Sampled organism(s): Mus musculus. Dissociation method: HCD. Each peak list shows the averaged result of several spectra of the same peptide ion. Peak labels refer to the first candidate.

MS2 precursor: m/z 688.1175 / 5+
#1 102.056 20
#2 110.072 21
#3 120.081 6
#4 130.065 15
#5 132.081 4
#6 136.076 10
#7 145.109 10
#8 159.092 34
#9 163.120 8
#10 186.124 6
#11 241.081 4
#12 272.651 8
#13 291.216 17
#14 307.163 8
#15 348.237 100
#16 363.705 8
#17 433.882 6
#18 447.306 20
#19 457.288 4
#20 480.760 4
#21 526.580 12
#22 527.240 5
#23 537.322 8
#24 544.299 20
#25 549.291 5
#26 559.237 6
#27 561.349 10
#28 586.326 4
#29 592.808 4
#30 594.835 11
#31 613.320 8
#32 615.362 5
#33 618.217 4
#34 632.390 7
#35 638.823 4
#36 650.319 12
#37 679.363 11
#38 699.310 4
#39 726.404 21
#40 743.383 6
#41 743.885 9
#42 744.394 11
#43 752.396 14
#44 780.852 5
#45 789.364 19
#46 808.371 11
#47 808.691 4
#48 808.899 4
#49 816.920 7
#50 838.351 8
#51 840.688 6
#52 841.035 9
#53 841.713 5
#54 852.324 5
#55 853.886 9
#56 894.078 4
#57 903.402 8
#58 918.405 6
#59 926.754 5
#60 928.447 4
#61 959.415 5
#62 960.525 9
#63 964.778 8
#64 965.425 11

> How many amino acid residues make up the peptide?
Its length is 25 residues.

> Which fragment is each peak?
348.237 y2
159.092 Imm-W
726.404 b5-H3PO4
110.072 Imm-H
102.056 Imm-E
447.306 y3
544.299 b3
789.364 b12-H3PO4 2+
291.216 y1
752.396 y11 2+
650.319 b10-H3PO4 2+
679.363 y10-NH3 2+
594.835 y9 2+
744.394 y11-NH3 2+ isotope
145.109 intact tag
561.349 y4
136.076 Imm-Y
841.035 b18 3+ isotope
960.525 b7-H3PO4
853.886 b13-H3PO4 2+
743.885 y11-NH3 2+
363.705 b5-H3PO4 2+
613.320 b4-H3PO4
272.651 b3 2+
537.322 y8 2+
838.351 b12 2+
307.163 b4-H3PO4 2+
632.390 y5
816.920 y12 2+
559.237 b12 3+
918.405 b14-H3PO4 2+
743.383 y11-H2O 2+
840.688 b18 3+
549.291 b8-H3PO4 2+
959.415 b21 3+
615.362 y5-NH3
699.310 b10 2+
480.760 b7-H3PO4 2+
586.326 y9-NH3 2+
592.808 b9-H3PO4 2+

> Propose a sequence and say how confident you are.
(itraq4)-RQDS(ph)IPHHSDYDEEEWDRVWANVGK(itraq4)
Assignment confidence: firm
Also possible: none

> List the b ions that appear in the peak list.
b3, b10, b12, b18 and b21.

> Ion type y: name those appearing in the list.
y1, y2, y3, y4, y5, y8, y9, y11 and y12.

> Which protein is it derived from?
Type II inositol 3,4-bisphosphate 4-phosphatase (Inpp4b, Q6P1Y8), residues 489 to 513.